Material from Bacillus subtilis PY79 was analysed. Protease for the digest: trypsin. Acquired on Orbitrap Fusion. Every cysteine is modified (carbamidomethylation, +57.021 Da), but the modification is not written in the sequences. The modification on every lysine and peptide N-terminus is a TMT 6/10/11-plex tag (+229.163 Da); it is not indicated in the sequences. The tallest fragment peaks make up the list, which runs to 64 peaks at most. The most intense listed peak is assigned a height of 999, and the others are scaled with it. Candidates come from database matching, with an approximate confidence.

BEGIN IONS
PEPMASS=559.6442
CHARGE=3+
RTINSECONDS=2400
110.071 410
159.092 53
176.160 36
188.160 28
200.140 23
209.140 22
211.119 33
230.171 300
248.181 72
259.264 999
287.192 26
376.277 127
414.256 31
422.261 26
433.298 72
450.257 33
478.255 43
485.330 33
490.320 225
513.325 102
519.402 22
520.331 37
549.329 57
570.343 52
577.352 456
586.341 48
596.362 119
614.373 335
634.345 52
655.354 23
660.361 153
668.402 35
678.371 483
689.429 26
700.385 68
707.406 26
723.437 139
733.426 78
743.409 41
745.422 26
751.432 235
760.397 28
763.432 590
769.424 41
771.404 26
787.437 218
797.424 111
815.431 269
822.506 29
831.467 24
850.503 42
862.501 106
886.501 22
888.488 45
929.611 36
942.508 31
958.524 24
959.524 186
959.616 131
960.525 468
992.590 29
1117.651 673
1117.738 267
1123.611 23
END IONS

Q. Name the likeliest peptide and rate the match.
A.
- M[Oxidation]TVTHVWSGGK	very strong

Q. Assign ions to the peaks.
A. 763.432 = y5 | 678.371 = b4 | 577.352 = y4 | 110.071 = H immonium | 614.373 = b4-64 | 230.171 = whole tag | 815.431 = b5 | 751.432 = b5-64 | 490.320 = y3 | 787.437 = a5 | 660.361 = b4-18 | 376.277 = y1 | 797.424 = b5-18 | 862.501 = y6 | 513.325 = b3-64 | 433.298 = y2 | 549.329 = a3 | 159.092 = W immonium | 478.255 = b2 | 850.503 = b6-64 | 450.257 = a2 | 414.256 = b2-64 | 745.422 = y5-18 | 1123.611 = b8-64

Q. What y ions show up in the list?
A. y1, y2, y3, y4, y5 and y6.